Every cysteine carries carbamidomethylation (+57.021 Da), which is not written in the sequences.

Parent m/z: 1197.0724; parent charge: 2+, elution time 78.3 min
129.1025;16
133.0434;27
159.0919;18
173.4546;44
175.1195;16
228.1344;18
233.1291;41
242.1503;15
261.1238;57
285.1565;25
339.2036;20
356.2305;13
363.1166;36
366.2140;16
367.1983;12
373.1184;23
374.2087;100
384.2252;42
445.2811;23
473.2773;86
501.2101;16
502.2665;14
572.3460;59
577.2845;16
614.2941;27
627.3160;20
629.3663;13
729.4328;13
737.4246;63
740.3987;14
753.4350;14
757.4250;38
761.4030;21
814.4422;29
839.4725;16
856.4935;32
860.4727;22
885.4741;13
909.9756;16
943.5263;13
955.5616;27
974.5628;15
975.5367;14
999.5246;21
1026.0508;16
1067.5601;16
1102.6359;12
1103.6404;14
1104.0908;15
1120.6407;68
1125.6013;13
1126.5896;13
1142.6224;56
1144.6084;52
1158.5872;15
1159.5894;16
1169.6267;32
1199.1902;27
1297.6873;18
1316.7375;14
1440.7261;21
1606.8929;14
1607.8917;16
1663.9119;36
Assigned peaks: y1-H2O 129.1025 | imm C(cam) 133.0434 | b3 363.1166 | y5 577.2845 | y7 761.4030 | y8 860.4727 | y16^2+ 909.9756 | y9-H2O 955.5616
First choice: MACPDPNYETQLIVAIEEATK
Posterior probability: 90%
PTMs: only the fixed ones | Chemical formula: C103H165N25O36S2 | Monoisotopic mass: 2392.1290 Da | Precursor mass error: +0.5 ppm | Bonds covered: 5 of 20 | Residues whose order the peaks leave open: M1-C3, P4-D5, P6-I13, A15-I16, E17-K21

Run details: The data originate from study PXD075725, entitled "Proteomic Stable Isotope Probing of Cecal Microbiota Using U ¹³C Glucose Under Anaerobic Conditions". Digestion protease: trypsin. Measured on Orbitrap Fusion Lumos (HCD).